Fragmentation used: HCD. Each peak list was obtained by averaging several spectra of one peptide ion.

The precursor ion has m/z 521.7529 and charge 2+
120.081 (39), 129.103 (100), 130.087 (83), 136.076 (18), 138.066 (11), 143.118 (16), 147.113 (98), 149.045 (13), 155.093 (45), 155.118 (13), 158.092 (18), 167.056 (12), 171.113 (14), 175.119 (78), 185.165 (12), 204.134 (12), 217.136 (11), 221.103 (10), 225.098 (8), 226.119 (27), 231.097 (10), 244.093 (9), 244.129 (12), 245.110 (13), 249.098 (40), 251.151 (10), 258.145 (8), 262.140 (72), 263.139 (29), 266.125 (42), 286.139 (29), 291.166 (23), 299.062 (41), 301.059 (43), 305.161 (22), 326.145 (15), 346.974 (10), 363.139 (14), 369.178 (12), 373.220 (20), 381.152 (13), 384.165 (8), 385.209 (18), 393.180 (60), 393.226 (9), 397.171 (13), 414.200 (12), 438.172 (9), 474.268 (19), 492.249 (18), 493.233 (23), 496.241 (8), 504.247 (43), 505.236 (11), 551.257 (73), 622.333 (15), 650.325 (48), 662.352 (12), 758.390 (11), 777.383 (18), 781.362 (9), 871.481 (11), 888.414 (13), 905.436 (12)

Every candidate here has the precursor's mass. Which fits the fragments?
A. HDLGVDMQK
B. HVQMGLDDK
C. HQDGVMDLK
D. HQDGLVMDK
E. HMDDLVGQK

Answer: D
Counting the matched b and y ions gives 2 for A, 5 for B, 7 for C, 13 for D and 2 for E.

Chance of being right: 0.99
Peak annotations: [(147.113, "y1"), (262.140, "y2"), (393.180, "y3"), (492.249, "y4"), (662.352, "y6"), (777.383, "y7"), (905.436, "y8"), (266.125, "b2"), (381.152, "b3"), (438.172, "b4"), (551.257, "b5"), (650.325, "b6"), (781.362, "b7"), (129.103, "y1-H2O"), (130.087, "y1-NH3"), (244.129, "y2-H2O"), (245.110, "y2-NH3"), (888.414, "y8-NH3"), (249.098, "b2-NH3"), (363.139, "b3-H2O"), (622.333, "a6"), (143.118, "internal GL-CO"), (171.113, "internal GL"), (244.093, "internal QD"), (286.139, "internal DGL"), (385.209, "internal DGLV"), (414.200, "internal QDGL"), (263.139, "y2 M+1")]